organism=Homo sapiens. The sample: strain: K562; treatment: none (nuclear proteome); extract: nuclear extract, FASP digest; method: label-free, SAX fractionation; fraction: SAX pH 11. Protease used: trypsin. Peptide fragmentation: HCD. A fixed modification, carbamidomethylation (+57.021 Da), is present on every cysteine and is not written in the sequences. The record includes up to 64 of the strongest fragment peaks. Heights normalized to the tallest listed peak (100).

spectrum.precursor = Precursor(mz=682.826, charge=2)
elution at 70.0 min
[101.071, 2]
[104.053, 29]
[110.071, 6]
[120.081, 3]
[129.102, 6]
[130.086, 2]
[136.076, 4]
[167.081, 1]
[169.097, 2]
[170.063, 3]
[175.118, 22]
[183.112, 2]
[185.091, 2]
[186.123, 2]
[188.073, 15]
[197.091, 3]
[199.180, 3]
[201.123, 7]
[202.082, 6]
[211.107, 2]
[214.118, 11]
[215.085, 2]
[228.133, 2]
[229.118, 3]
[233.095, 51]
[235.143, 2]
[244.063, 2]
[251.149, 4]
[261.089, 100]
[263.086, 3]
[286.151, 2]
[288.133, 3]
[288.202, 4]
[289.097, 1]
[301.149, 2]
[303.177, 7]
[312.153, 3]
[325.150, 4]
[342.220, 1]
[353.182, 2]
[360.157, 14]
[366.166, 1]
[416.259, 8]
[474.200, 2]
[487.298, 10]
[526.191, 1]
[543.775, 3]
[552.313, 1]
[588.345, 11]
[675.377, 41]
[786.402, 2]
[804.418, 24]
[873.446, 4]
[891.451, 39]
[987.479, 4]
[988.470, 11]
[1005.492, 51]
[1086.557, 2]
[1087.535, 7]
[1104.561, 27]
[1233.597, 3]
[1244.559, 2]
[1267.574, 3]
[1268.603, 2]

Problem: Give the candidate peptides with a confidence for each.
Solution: MEVNSESTALQR (confidence 99%)

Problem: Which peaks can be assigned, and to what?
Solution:
b2: 261.09
y9: 1005.49
a2: 233.10
y6: 675.38
y8: 891.45
imm. M: 104.05
y10: 1104.56
y7: 804.42
y1: 175.12
b3: 360.16
y5: 588.35
y9-NH3: 988.47
internal-VN: 214.12
y4: 487.30
y3: 416.26
y10-NH3: 1087.54
y2: 303.18
internal-EV-CO: 201.12
internal-NS: 202.08
y9-H2O: 987.48
y8-H2O: 873.45
internal-EV: 229.12
y11: 1233.60
y10-H2O^2: 543.78
y10-H2O: 1086.56
y2-NH3: 286.15
imm. Q: 101.07
internal-VNS: 301.15
y7-H2O: 786.40
b4: 474.20
internal-VN-CO: 186.12
internal-EV-H2O: 211.11

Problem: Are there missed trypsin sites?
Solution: No site was missed.

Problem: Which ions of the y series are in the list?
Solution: y1, y2, y3, y4, y5, y6, y7, y8, y9, y10 and y11.